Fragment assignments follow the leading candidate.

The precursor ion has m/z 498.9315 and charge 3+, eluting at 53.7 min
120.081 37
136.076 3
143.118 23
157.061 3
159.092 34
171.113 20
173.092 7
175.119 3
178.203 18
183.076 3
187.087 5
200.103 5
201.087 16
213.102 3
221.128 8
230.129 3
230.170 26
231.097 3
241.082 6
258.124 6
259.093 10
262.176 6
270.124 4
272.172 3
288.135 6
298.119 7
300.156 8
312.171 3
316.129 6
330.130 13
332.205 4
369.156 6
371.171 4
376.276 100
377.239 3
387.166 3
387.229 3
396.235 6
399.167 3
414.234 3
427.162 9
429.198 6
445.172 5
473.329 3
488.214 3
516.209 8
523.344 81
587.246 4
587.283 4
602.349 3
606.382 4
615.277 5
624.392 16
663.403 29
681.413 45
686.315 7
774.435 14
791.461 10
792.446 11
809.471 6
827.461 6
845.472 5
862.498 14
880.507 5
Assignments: y1 = 376.276; y2 = 523.344; y4 = 681.413; F immonium = 120.081; W immonium = 159.092; y4-H2O = 663.403; whole tag = 230.170; a2 = 143.118; b2 = 171.113; internal AE = 201.087; y3 = 624.392; y6-H2O = 862.498; internal AEE = 330.130; y5-NH3 = 792.446; internal EE = 259.093; y5-H2O = 791.461; internal EEW-H2O = 427.162; b3 = 300.156; internal AEEW = 516.209; internal EW-H2O = 298.119; internal AE-CO = 173.092; b6 = 686.315; internal EWA-H2O = 369.156; y2++ = 262.176; internal WA = 258.124; internal EE-H2O = 241.082; y5 = 809.471; y5-H2O++ = 396.235; internal EW = 316.129; internal EW-CO = 288.135; b4 = 429.198; y6 = 880.507; internal EEW = 445.172; b5 = 615.277; internal AQ = 200.103; y4-H2O++ = 332.205; y3-H2O = 606.382; a5 = 587.283; internal EE-CO = 231.097; internal EWA = 387.166; internal WA-CO = 230.129; internal AE-H2O = 183.076
Candidate peptides:
1. VAEEWAQGTFK[TMT6plex], 99%
PTMs: a TMT 6/10/11-plex tag on K11 | Calculated monoisotopic mass: 1493.7717 Da | Explained intensity: 85% | Backbone bonds with an ion: 9 of 10 | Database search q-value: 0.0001

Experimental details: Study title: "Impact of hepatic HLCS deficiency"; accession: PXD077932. Derived from Mus musculus. Experimental condition: run type: fraction series; material: liver; genotype: Hlcs floxed; time: 24 h fasted; tmt mix: eGFP-injected control and iCre-injected Hlcs liver knockout; fraction: 15. Enzyme used for proteolysis: trypsin. The mass spectrometer used was Orbitrap Fusion Lumos, with HCD as the fragmentation method.